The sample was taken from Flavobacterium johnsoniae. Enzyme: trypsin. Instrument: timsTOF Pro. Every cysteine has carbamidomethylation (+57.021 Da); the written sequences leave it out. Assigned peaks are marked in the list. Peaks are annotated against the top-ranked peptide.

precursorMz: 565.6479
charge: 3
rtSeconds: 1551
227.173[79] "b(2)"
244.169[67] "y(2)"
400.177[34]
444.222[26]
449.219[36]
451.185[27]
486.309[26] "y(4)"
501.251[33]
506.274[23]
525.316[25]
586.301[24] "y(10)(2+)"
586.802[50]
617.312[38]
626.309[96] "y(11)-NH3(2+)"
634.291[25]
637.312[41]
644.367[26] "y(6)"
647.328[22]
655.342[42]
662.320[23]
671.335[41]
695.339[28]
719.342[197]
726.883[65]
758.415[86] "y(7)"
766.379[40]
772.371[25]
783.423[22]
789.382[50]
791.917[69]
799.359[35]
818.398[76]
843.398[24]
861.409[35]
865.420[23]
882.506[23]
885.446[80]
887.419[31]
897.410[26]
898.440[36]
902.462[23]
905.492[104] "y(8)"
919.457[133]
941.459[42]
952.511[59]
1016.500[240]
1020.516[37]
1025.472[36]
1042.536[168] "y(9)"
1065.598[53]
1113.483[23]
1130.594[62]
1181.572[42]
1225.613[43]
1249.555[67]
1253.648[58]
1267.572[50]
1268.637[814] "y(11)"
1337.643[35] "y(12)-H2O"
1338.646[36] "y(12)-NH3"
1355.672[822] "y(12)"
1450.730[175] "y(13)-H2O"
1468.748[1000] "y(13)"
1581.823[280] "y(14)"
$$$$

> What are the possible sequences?
- LLLSPEHFNSANKPK 0.99

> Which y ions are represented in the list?
y2, y4, y6, y7, y8, y9, y10, y11, y12, y13 and y14.